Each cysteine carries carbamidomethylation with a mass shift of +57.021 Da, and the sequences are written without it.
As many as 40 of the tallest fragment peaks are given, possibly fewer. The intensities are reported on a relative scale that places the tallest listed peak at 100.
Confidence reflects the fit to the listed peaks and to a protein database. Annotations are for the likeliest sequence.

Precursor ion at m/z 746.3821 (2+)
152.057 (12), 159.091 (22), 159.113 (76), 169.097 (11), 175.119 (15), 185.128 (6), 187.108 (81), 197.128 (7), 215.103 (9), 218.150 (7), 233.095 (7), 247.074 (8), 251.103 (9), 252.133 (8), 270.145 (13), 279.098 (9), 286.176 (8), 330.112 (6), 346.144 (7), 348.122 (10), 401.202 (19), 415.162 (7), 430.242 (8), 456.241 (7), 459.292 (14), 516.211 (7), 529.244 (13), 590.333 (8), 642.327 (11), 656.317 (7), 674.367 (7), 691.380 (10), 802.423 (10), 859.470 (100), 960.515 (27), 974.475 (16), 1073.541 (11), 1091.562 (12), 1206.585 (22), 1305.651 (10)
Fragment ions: {"218.150": "y2 +AK", "459.292": "y5 +GAL", "590.333": "y6 +M", "691.380": "y7 +T", "859.470": "y9 +PA", "430.242": "y9++", "960.515": "y10 +T", "1091.562": "y11 +M", "1206.585": "y12 +D", "1305.651": "y13 +V", "187.108": "b2 +SV", "286.176": "b3 +V", "401.202": "b4 +D", "1073.541": "y11-H2O", "169.097": "b2-H2O", "159.113": "a2", "185.128": "internal AL", "215.103": "internal VD", "233.095": "internal MT", "247.074": "internal DM", "252.133": "internal TPA-H2O", "270.145": "internal TPA", "330.112": "internal DMT-H2O", "346.144": "internal VDM", "348.122": "internal DMT", "529.244": "internal PATMGA"}
Potential peptides:
* SVVDMTPATMGALAK	almost certain, 99%
Modifications: none
Formula: C63H110N16O21S2
Calculated monoisotopic mass: 1490.7473 Da
Mass error: +1.6 ppm
Explained intensity: 78%
Bond coverage: 9 of 14
Stretches of unproven order: S1-V2, P7-A8, G11-L13, A14-K15

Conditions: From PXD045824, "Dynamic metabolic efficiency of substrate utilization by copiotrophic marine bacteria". The study's record names Alteromonas macleodii and Ruegeria pomeroyi DSS-3. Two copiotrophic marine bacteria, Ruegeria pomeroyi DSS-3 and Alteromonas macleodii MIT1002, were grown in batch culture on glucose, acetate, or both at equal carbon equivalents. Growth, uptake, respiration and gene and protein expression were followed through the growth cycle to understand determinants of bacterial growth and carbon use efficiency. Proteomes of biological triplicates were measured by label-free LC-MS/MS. Digest: trypsin. Measurements were performed with Orbitrap Fusion as the instrument.